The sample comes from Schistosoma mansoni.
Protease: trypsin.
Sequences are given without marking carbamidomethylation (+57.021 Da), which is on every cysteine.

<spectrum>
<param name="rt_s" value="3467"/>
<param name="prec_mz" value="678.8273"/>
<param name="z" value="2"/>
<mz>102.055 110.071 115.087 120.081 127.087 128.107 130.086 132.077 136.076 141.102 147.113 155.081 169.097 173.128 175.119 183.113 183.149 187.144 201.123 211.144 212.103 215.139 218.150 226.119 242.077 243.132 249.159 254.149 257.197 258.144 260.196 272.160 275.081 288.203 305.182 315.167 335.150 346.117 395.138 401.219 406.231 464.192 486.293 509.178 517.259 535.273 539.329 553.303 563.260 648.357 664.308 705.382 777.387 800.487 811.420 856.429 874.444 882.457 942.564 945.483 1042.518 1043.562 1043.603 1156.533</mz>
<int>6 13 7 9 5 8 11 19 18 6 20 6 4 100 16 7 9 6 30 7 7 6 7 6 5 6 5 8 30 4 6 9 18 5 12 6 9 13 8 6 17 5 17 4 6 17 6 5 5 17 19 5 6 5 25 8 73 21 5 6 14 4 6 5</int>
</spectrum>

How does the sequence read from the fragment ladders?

Charge 2+ and m/z 678.8273 put the neutral mass of the precursor at 1355.640 Da.

The y series goes from the C-terminus, and its starting value is water plus a proton (19.018):
y1 147.113: +128.095 = K
y2 218.150: +71.037 = A
y3 305.182: +87.032 = S
y4 406.231: +101.049 = T
y5 535.273: +129.042 = E
y6 648.357: +113.084 = L/I
y7 811.420: +163.063 = Y
y8 882.457: +71.037 = A
y10 1156.533: +274.076 = a mass that would fit C(+57.02) + N
Subtract the last y ion from the whole peptide (MH+): 200.11 = a mass that would fit L/I + S, or T + V

b series (read from the N-terminus; start 1.007, a proton):
b2 201.123: +200.116 = a mass that would fit L/I + S, or T + V
b3 315.167: +114.044 = N

b 315.167 plus y 882.457 differs from the neutral mass plus two protons by 160.03 = C(+57.02)

Partial sequence: [200.116 Da]NCAYLETSAK. Leu and Ile weigh the same, so both are written L.

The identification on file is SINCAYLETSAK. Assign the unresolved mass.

200.116 Da is SI, whose residues add up to 200.116.
Whole peptide: calculated 1355.639 Da, measured 1355.640.

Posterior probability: 0.99
Fragment assignments:
102.055	E immonium
130.086	y1-NH3
136.076	Y immonium
147.113	y1
173.128	a2
183.113	b2-H2O
201.123	b2
215.139	internal-LE-CO
218.150	y2
243.132	internal-LE
275.081	internal-NC
305.182	y3
315.167	b3
346.117	internal-NCA
395.138	internal-CAY
406.231	y4
509.178	internal-NCAY
517.259	y5-H2O
535.273	y5
648.357	y6
811.420	y7
882.457	y8
1156.533	y10
Likely interfering peptide: DSGGPAPLTVECR/2 at m/z 679.82, with y1 175.119, y2 335.150, y3 464.192, y4 563.260, y5 664.308, y6 777.387, y7 874.444, y8 945.483